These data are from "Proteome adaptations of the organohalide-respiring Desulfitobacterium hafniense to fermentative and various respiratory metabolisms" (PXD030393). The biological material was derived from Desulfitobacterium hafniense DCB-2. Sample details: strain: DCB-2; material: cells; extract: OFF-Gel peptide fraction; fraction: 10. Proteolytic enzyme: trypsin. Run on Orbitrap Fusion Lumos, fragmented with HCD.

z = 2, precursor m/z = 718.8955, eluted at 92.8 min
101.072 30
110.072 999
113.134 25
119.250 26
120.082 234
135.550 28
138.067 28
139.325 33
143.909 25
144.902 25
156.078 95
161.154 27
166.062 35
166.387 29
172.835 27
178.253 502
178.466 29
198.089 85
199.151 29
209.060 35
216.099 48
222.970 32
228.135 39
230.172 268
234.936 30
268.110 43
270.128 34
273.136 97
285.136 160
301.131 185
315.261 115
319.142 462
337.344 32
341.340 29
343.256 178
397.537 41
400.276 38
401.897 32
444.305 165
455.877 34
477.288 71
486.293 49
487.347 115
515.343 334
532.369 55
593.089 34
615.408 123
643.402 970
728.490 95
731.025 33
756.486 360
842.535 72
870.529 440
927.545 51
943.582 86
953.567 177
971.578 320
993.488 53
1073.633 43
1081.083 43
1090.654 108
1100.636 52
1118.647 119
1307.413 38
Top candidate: [TMT6plex]-ITAQLNTFHY
Match confidence: very high, 99%
Mods: a TMT 6/10/11-plex tag on the N-terminus
Theoretical neutral mass: 1435.7663 Da
Intensity explained: 78%
Cleavages seen: 8 of 9
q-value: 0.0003
Organism: Desulfitobacterium hafniense
Neutral mass: 1435.776 Da
Termini: one end was not made by the enzyme
Order not shown by the fragments: H9-Y10
Peak annotations:
101.072 30 = Q immonium
110.072 999 = H immonium
113.134 25 = ?
119.250 26 = ?
120.082 234 = F immonium
135.550 28 = ?
138.067 28 = ?
139.325 33 = ?
143.909 25 = ?
144.902 25 = ?
156.078 95 = ?
161.154 27 = ?
166.062 35 = ?
166.387 29 = ?
172.835 27 = ?
178.253 502 = ?
178.466 29 = ?
198.089 85 = internal NT-H2O
199.151 29 = ?
209.060 35 = ?
216.099 48 = internal NT
222.970 32 = ?
228.135 39 = internal LN
230.172 268 = cleaved tag
234.936 30 = ?
268.110 43 = ?
270.128 34 = ?
273.136 97 = ?
285.136 160 = internal FH
301.131 185 = y2-H2O
315.261 115 = a1
319.142 462 = y2
337.344 32 = ?
341.340 29 = ?
343.256 178 = b1
397.537 41 = ?
400.276 38 = ?
401.897 32 = ?
444.305 165 = b2
455.877 34 = ?
477.288 71 = ?
486.293 49 = ?
487.347 115 = a3
515.343 334 = b3
532.369 55 = ?
593.089 34 = ?
615.408 123 = a4
643.402 970 = b4
728.490 95 = a5
731.025 33 = ?
756.486 360 = b5
842.535 72 = a6
870.529 440 = b6
927.545 51 = ?
943.582 86 = a7
953.567 177 = b7-H2O
971.578 320 = b7
993.488 53 = y8
1073.633 43 = ?
1081.083 43 = ?
1090.654 108 = a8
1100.636 52 = b8-H2O
1118.647 119 = b8
1307.413 38 = ?